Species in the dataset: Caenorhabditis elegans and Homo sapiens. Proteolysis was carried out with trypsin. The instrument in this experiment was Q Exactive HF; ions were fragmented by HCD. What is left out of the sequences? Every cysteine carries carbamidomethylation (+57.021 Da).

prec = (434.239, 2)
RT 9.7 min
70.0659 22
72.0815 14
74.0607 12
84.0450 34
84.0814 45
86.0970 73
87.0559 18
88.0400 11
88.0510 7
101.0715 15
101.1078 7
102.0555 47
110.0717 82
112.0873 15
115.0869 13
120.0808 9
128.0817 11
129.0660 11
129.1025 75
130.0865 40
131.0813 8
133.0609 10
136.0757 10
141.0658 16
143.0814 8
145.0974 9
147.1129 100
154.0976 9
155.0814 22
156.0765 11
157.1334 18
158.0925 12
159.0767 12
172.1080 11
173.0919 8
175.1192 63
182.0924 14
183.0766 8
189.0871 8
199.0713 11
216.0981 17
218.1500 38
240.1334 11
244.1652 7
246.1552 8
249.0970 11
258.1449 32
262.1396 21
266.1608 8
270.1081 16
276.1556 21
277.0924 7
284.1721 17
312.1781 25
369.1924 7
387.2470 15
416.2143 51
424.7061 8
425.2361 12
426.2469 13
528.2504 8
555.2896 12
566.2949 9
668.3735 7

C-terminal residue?
Lysine (K)

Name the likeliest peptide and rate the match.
{"QALEAAHK": "very high"}

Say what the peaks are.
147.1129 (y1); 110.0717 (Imm-H); 129.1025 (y1-H2O); 86.0970 (Imm-L/I); 102.0555 (Imm-E); 84.0814 (Imm-K-NH3); 130.0865 (y1-NH3); 84.0450 (Imm-E-H2O); 284.1721 (y2); 101.0715 (a1); 182.0924 (b2-H2O); 426.2469 (y4); 555.2896 (y5); 425.2361 (parent-H2O 2+); 172.1080 (a2); 566.2949 (b6-H2O); 183.0766 (b2-NH3); 266.1608 (y2-H2O); 101.1078 (Imm-K); 668.3735 (y6)

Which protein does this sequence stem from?
Alcohol dehydrogenase class-3 (adh-5, Q17335, Caenorhabditis elegans), residues 284 to 291.

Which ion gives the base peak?
Identity of m/z 147.1129: y1 - the last residue (K), charge 1+.

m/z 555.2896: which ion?
For m/z 555.2896, the assignment is y5: the last 5 residues (EAAHK), charge 1+.